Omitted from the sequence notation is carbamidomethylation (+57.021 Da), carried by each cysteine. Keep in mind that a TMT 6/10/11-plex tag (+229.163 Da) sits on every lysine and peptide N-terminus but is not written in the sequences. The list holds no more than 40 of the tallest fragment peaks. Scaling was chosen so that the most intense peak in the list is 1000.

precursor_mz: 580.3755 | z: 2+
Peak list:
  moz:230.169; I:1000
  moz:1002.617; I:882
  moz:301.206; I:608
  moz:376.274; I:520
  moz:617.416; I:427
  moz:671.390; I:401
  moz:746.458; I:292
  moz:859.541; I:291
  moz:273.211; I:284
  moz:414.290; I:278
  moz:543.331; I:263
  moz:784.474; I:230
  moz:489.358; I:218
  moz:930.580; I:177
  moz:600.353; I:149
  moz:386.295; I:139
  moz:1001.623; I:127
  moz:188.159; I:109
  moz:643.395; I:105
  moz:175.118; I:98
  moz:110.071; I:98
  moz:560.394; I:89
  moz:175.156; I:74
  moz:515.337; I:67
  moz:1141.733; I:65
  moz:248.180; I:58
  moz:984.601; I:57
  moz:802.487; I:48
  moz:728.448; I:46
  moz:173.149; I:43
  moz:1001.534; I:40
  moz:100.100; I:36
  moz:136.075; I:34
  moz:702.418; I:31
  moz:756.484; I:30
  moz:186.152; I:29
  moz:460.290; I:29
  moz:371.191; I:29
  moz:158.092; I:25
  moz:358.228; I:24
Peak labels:
y1 +K 376.274
y2 +I 489.358
y3 +A 560.394
y4 +G 617.416
y5 +E 746.458
y6 +I 859.541
b1 +A 301.206
b2 +I 414.290
b3 +E 543.331
b4 +G 600.353
b5 +A 671.390
b6 +I 784.474
y5-H2O 728.448
a1 273.211
a2 386.295
a3 515.337
a5 643.395
int(IEGA) 371.191
intact tag 230.169
ID: AIEGAIK
ID confidence: possible
Alternatives: ALEGALK (possible)
I/L variants: identical fragment masses.
Precursor neutral mass: 1158.736 Da

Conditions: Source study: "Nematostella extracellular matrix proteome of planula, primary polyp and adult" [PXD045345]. Origin (species): Nematostella vectensis. Conditions of this sample: material: decellularized mesoglea (extracellular matrix). Enzyme used for proteolysis: trypsin. Instrument | Q Exactive.